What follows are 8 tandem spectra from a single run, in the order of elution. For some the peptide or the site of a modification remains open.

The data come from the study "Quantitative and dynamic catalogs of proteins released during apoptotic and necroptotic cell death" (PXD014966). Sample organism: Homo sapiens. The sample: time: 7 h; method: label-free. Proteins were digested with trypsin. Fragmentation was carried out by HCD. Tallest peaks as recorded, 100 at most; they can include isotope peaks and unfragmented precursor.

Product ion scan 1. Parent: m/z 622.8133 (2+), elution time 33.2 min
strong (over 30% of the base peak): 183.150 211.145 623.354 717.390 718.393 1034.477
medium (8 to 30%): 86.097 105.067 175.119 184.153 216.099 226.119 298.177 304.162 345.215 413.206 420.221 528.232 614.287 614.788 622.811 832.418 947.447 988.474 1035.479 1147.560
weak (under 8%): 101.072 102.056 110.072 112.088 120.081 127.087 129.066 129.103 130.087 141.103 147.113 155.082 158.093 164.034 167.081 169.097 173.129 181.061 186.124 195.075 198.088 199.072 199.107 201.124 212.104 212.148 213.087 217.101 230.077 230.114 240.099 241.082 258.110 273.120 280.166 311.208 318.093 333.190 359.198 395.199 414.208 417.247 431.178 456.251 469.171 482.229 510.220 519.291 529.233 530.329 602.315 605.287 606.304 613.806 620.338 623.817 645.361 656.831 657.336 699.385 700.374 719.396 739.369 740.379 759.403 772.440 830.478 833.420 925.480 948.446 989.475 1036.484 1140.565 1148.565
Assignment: PLSDDPTVSASR
Match probability: 90%
Matched peaks: immonium L/I = 86.097; immonium R-NH3 = 112.088; y1-NH3 = 158.093; internal-LS-CO = 173.129; y1 = 175.119; a2 = 183.150; a2 isotope = 184.153; internal-PT = 199.107; internal-LS = 201.124; b2 = 211.145; b2 isotope = 212.148; internal-DP = 213.087; b3-H2O = 280.166; b3 = 298.177; internal-SDD = 318.093; y3 = 333.190; y7++ = 359.198; b4 = 413.206; b4 isotope = 414.208; y4 = 420.221; internal-LSDD = 431.178; b5-H2O = 510.220; y5 = 519.291; b5 = 528.232; b5 isotope = 529.233; p-H2O++ = 613.806; y6 = 620.338; p++ = 622.811; y7-H2O = 699.385; y7 = 717.390; y7 isotope = 718.393; y7 2nd isotope = 719.396; y8 = 832.418; y8 isotope = 833.420; y9 = 947.447; y9 isotope = 948.446; y10 = 1034.477; y10 isotope = 1035.479; y10 2nd isotope = 1036.484; y11 = 1147.560; y11 isotope = 1148.565

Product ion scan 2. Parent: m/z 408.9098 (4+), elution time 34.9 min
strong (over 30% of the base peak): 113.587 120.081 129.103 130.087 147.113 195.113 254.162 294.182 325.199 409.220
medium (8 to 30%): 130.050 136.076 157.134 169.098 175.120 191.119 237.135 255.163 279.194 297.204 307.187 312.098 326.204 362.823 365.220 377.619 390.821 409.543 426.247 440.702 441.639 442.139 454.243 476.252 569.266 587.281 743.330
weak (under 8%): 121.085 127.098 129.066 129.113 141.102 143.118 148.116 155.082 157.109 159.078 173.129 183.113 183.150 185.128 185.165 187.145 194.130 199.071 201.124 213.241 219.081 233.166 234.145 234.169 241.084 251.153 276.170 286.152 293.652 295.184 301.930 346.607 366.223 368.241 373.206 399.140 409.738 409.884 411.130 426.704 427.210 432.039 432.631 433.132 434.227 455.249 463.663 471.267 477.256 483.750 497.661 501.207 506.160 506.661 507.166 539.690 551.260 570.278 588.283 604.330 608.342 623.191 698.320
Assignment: RPAEDMEEEQAFK and an iron(III) ion in place of three protons (+52.911 Da), position not fixed by the fragments
Match probability: 90%
Matched peaks: immonium F = 120.081; immonium F isotope = 121.085; y1-H2O = 129.103; a1 = 129.113; y1-NH3 = 130.087; internal-PA-CO = 141.102; y1 = 147.113; y1 isotope = 148.116; internal-PA = 169.098; y3++ = 183.113; b2-NH3 = 237.135; b2 = 254.162; b2 isotope = 255.163; y2-H2O = 276.170; y2 = 294.182; y2 isotope = 295.184; a3 = 297.204; b3-H2O = 307.187; b3 = 325.199; b3 isotope = 326.204; y3 = 365.220; y3 isotope = 366.223; a4 = 426.247; b7-H2O++ = 432.631; b7++ = 441.639; b4 = 454.243; b4 isotope = 455.249; y4-NH3 = 476.252; y4-NH3 isotope = 477.256; b8++ = 506.160; b8++ isotope = 506.661; b8++ 2nd isotope = 507.166

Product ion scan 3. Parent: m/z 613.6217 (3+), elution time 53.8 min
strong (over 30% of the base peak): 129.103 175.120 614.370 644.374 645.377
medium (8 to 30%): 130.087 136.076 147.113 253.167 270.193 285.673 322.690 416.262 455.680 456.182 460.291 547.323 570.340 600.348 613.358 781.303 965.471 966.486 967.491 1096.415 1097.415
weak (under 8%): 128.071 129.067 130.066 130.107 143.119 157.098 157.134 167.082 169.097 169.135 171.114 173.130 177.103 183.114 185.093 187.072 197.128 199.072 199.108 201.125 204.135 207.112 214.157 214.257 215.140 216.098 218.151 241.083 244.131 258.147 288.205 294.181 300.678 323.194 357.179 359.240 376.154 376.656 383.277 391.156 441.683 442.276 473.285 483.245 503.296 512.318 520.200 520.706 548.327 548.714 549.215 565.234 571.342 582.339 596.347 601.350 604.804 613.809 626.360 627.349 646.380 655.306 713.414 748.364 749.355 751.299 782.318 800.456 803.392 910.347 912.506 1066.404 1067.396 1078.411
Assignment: IRLESEEEGVPSTAIR + an iron(III) ion in place of three protons (+52.911 Da) (site open)
Match probability: 90%
Matched peaks: internal-GV-CO = 129.103; internal-GV-CO isotope = 130.107; internal-GV = 157.098; internal-PS-H2O = 167.082; internal-VP-CO = 169.135; y1 = 175.120; internal-PS = 185.093; internal-EG = 187.072; internal-VP = 197.128; b2-NH3 = 253.167; b2 = 270.193; y2 = 288.205; y6++ = 322.690; y6++ isotope = 323.194; internal-PSTA = 357.179; y3 = 359.240; b3 = 383.277; b6++ = 391.156; y4-H2O = 442.276; b7++ = 455.680; b7++ isotope = 456.182; y4 = 460.291; b4 = 512.318; b8++ = 520.200; b8++ isotope = 520.706; y5 = 547.323; y5 isotope = 548.327; b9++ = 548.714; b9++ isotope = 549.215; y6-H2O = 626.360; y6-NH3 = 627.349; y6 = 644.374; y6 isotope = 645.377; y6 2nd isotope = 646.380; b6 = 781.303; y8 = 800.456; b7 = 910.347; b9-H2O = 1078.411; b9 = 1096.415; b9 isotope = 1097.415

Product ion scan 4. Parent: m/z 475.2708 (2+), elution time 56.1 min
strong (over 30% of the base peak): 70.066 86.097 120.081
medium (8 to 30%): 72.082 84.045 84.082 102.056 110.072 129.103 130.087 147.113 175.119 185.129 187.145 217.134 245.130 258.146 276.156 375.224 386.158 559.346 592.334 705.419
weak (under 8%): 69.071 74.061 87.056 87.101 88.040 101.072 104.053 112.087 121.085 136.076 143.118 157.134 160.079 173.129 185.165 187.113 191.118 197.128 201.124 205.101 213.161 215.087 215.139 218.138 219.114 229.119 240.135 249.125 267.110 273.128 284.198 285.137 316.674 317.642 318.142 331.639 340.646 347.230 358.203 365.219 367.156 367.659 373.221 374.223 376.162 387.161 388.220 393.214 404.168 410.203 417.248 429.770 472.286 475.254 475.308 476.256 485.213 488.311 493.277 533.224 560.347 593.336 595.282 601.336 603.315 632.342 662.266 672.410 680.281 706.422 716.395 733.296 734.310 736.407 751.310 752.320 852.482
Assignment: PFLSSASLK
Match probability: 80%
Matched peaks: immonium P = 70.066; immonium K-NH3 = 84.082; immonium L/I = 86.097; immonium L/I isotope = 87.101; immonium F = 120.081; immonium F isotope = 121.085; y1-H2O = 129.103; y1-NH3 = 130.087; y1 = 147.113; y4-NH3++ = 201.124; a2 = 217.134; a2 isotope = 218.138; b2 = 245.130; y3 = 347.230; y6 = 592.334; y6 isotope = 593.336; b6 = 603.315; y7 = 705.419; y7 isotope = 706.422; y8 = 852.482

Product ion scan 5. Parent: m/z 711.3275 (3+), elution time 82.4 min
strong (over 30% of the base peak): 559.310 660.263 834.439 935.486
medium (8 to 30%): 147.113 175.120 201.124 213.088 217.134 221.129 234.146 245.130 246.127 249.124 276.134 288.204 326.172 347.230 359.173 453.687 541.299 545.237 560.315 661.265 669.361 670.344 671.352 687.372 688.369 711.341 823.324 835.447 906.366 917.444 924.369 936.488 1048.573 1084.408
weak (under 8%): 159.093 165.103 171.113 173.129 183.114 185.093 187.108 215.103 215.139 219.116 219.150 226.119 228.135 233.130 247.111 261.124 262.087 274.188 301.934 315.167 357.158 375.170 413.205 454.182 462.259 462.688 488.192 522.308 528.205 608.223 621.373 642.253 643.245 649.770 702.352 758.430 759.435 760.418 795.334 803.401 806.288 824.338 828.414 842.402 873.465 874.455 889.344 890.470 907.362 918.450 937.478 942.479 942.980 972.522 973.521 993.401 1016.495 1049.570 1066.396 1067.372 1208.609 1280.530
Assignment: PFNGEDYTC[+57.0215]ITFQPDLSK
Match probability: 99%
Matched peaks: y1 = 147.113; internal-LS-CO = 173.129; internal-LS-H2O = 183.114; internal-PD-CO = 185.093; internal-LS = 201.124; internal-PD = 213.088; internal-IT = 215.139; a2 = 217.134; internal-TF-CO = 221.129; internal-QP = 226.119; y2 = 234.146; b2 = 245.130; internal-TF = 249.124; internal-TC[+57.0215] = 262.087; internal-FQ = 276.134; internal-PDL = 326.172; y3 = 347.230; internal-TC[+57.0215]I-H2O = 357.158; b3 = 359.173; internal-TC[+57.0215]I = 375.170; internal-PDLS = 413.205; y4 = 462.259; y5-H2O = 541.299; b5 = 545.237; y5 = 559.310; y5 isotope = 560.315; b6-H2O = 642.253; b6 = 660.263; b6 isotope = 661.265; y6-H2O = 669.361; y6-NH3 = 670.344; y6-NH3 isotope = 671.352; y6 = 687.372; a7 = 795.334; b7 = 823.324; y7 = 834.439; y7 isotope = 835.447; b8-H2O = 906.366; b8-H2O isotope = 907.362; b8 = 924.369; y8 = 935.486; y8 isotope = 936.488; y9 = 1048.573; y9 isotope = 1049.570; b9-H2O = 1066.396; b9-NH3 = 1067.372; b9 = 1084.408; y10 = 1208.609; b11-H2O = 1280.530

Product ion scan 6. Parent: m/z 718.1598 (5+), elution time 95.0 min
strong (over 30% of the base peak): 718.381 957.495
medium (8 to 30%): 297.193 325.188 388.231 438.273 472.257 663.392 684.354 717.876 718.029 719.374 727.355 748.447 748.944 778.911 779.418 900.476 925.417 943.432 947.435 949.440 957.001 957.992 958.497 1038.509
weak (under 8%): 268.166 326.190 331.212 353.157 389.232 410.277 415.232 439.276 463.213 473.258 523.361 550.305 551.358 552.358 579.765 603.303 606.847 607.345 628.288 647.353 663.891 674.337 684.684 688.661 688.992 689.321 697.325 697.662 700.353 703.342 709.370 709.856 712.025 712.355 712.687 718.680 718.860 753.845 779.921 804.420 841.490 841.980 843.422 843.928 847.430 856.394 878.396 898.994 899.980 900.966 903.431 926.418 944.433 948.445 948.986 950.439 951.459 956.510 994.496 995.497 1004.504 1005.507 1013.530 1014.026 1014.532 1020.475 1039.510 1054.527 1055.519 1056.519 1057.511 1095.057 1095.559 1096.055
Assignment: [+57.0215]-FAHTNVESLVNEYDDNGEGIILFRPSHLTNK
Match probability: 35%
Other contenders: FAH[+57.0215]TNVESLVNEYDDNGEGIILFRPSHLTNK (prob. 30%)
The peaks do not settle the modification site.
Matched peaks, taking the likeliest candidate: internal-HTN = 353.157; b8-H2O++ = 463.213; y9++ = 550.305; y10++ = 606.847; y10++ isotope = 607.345; b5 = 628.288; y11++ = 663.392; y11++ isotope = 663.891; b6 = 727.355; y13++ = 748.447; y13++ isotope = 748.944; y7-NH3 = 779.418; y15++ = 841.490; b7 = 856.394; b8-H2O = 925.417; b8-H2O isotope = 926.418; b8 = 943.432; b8 isotope = 944.433; y18-H2O++ = 1004.504; y18++ = 1013.530; y18++ isotope = 1014.026; y18++ 2nd isotope = 1014.532; b9-H2O = 1038.509; b9-H2O isotope = 1039.510; b9 = 1056.519; y19++ = 1095.057; y19++ isotope = 1095.559; y19++ 2nd isotope = 1096.055

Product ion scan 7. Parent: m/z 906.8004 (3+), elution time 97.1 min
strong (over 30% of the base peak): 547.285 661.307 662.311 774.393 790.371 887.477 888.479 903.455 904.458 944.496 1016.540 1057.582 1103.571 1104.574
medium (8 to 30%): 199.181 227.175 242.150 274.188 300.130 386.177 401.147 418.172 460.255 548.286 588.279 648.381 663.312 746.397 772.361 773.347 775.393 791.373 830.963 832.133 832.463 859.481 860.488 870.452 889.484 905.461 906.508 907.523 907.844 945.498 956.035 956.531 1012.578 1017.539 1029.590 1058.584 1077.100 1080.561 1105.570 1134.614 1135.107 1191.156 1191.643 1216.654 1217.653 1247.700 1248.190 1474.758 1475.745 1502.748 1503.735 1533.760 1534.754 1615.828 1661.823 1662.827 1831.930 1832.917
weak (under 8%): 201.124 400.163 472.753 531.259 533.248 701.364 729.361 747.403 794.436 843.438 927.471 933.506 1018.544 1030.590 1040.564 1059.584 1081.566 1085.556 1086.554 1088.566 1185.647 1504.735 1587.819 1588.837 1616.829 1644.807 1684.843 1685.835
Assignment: RNDFQLIGIQD[-18.0106]GYLSLLQDSGEVR
Match probability: 85%
Matched peaks: internal-LI-CO = 199.181; internal-LS = 201.124; internal-LI = 227.175; internal-QL = 242.150; y2 = 274.188; b3 = 386.177; y4 = 460.255; b8++ = 472.753; b4 = 533.248; y5 = 547.285; y5 isotope = 548.286; b5 = 661.307; y6 = 662.311; y6 isotope = 663.312; a6 = 746.397; a6 isotope = 747.403; y7-H2O = 772.361; y7-NH3 = 773.347; b6 = 774.393; b6 isotope = 775.393; y7 = 790.371; y7 isotope = 791.373; a7 = 859.481; a7 isotope = 860.488; b7-NH3 = 870.452; b7 = 887.477; b7 isotope = 888.479; b7 2nd isotope = 889.484; y8 = 903.455; y8 isotope = 904.458; y8 2nd isotope = 905.461; b8-NH3 = 927.471; b8 = 944.496; b8 isotope = 945.498; y9 = 1016.540; y9 isotope = 1017.539; y9 2nd isotope = 1018.544; a9 = 1029.590; a9 isotope = 1030.590; b9-NH3 = 1040.564; b9 = 1057.582; b9 isotope = 1058.584; b9 2nd isotope = 1059.584; y10-H2O = 1085.556; b19++ = 1086.554; y10 = 1103.571; y10 isotope = 1104.574; y10 2nd isotope = 1105.570; b10 = 1185.647; y11 = 1216.654; y11 isotope = 1217.653; b13 = 1502.748; y14 = 1533.760; y14 isotope = 1534.754; b14 = 1615.828; b14 isotope = 1616.829; y15 = 1661.823; y15 isotope = 1662.827; b15-H2O = 1684.843; b15-H2O isotope = 1685.835; y17 = 1831.930

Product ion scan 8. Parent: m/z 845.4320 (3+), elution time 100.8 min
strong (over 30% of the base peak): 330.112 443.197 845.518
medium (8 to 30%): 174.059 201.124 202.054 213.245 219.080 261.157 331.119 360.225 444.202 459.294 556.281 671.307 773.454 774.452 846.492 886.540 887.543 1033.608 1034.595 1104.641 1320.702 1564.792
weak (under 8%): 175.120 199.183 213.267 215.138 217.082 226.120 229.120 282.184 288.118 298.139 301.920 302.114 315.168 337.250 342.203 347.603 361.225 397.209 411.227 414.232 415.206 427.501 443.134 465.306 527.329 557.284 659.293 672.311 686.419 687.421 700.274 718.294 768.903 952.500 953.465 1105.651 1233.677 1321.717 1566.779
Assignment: M[+15.9949]AQ[-17.0265]LLDLSVDESEAFLSNLVVNK
Match probability: 75%
Matched peaks: internal-LS = 201.124; internal-ES = 217.082; b2 = 219.080; internal-LD = 229.120; y2 = 261.157; internal-SEA = 288.118; a3 = 302.114; internal-LSN = 315.168; b3 = 330.112; b3 isotope = 331.119; internal-LLD = 342.203; y3 = 360.225; y3 isotope = 361.225; b4 = 443.197; b4 isotope = 444.202; y4 = 459.294; b5 = 556.281; b5 isotope = 557.284; b6 = 671.307; b6 isotope = 672.311; y6 = 686.419; y6 isotope = 687.421; y7 = 773.454; y7 isotope = 774.452; y8 = 886.540; y8 isotope = 887.543; b9-NH3 = 953.465; y9 = 1033.608; y10 = 1104.641; y10 isotope = 1105.651; y11 = 1233.677; y14 = 1564.792